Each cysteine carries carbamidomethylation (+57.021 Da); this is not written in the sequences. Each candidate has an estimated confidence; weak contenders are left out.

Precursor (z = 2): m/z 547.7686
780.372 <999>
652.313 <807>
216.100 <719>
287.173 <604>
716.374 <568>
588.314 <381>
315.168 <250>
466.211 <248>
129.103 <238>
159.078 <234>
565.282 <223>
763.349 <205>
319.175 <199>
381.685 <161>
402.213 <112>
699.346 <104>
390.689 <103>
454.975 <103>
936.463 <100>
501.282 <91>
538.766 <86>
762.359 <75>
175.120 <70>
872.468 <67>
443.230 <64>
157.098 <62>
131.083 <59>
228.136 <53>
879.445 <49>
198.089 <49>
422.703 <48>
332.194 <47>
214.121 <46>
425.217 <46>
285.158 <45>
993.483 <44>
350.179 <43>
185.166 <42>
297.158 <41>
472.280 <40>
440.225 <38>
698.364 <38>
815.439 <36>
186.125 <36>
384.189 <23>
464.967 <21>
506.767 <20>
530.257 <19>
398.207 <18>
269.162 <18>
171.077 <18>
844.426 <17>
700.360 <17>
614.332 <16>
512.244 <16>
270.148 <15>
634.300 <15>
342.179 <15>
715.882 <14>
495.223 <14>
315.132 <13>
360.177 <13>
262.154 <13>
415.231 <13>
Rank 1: TGGVQSVM[+15.9949]GSR, secure
Mods: oxidation on M8; Monoisotopic mass: 1093.5186 Da; Precursor mass error: +3.7 ppm; Intensity explained: 91%; Cleavages seen: 10 of 10
Identified fragments:
- 175.120: y1
- 262.154: y2
- 319.175: y3
- 466.211: y4
- 565.282: y5
- 652.313: y6
- 780.372: y7
- 390.689: y7++
- 879.445: y8
- 440.225: y8++
- 936.463: y9
- 993.483: y10
- 159.078: b2
- 216.100: b3
- 315.168: b4
- 443.230: b5
- 530.257: b6
- 402.213: y4-CH4SO
- 501.282: y5-CH4SO
- 588.314: y6-CH4SO
- 634.300: y6-H2O
- 716.374: y7-CH4SO
- 762.359: y7-H2O
- 763.349: y7-NH3
- 381.685: y7-H2O++
- 815.439: y8-CH4SO
- 872.468: y9-CH4SO
- 198.089: b3-H2O
- 297.158: b4-H2O
- 425.217: b5-H2O
- 131.083: a2
- 287.173: a4
- 415.231: a5
- 538.766: prec-H2O++
- 129.103: int GV-CO
- 157.098: int GV
- 214.121: int GGV
- 228.136: int VQ
- 285.158: int GVQ
- 342.179: int GGVQ

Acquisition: The material is from Homo sapiens. Precursor fragmentation: HCD.